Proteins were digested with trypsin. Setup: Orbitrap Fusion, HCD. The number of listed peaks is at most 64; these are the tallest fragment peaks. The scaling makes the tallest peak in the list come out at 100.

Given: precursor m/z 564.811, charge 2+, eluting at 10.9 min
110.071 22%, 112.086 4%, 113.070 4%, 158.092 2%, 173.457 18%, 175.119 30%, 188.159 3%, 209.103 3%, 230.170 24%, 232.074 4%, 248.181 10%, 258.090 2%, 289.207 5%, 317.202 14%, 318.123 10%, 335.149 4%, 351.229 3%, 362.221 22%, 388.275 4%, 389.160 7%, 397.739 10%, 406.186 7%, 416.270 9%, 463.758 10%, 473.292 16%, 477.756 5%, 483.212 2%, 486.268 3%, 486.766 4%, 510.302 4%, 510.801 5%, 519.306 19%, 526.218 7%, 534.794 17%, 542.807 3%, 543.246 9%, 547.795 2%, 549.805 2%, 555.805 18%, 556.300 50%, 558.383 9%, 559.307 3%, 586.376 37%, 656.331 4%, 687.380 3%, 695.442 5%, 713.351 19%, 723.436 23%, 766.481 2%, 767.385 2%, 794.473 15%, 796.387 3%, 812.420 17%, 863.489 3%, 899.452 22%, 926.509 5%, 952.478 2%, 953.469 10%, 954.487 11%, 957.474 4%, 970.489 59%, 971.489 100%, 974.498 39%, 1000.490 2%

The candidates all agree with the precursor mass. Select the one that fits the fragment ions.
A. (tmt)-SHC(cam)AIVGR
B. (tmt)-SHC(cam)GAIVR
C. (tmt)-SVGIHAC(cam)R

C; (tmt)-SVGIHAC(cam)R. Matched fragment ions of the b and y series: 5 for A, 5 for B and 16 for C.

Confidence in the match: very strong
Annotation: imm H = 110.071, imm R-17 = 112.086, y_1-17 = 158.092, y_1 = 175.119, int HA = 209.103, intact tag = 230.170, int AC(cam) = 232.074, a_1 = 289.207, b_1 = 317.202, y_2-17 = 318.123, y_2 = 335.149, b_5(2+) = 362.221, a_2 = 388.275, y_3-17 = 389.160, b_6(2+) = 397.739, y_3 = 406.186, b_2 = 416.270, b_3 = 473.292, b_7(2+) = 477.756, y_4-17 = 526.218, y_4 = 543.246, precursor-18(2+) = 555.805, precursor-17(2+) = 556.300, a_4 = 558.383, b_4 = 586.376, y_5 = 656.331, a_5 = 695.442, y_6 = 713.351, b_5 = 723.436, a_6 = 766.481, b_6 = 794.473, y_7 = 812.420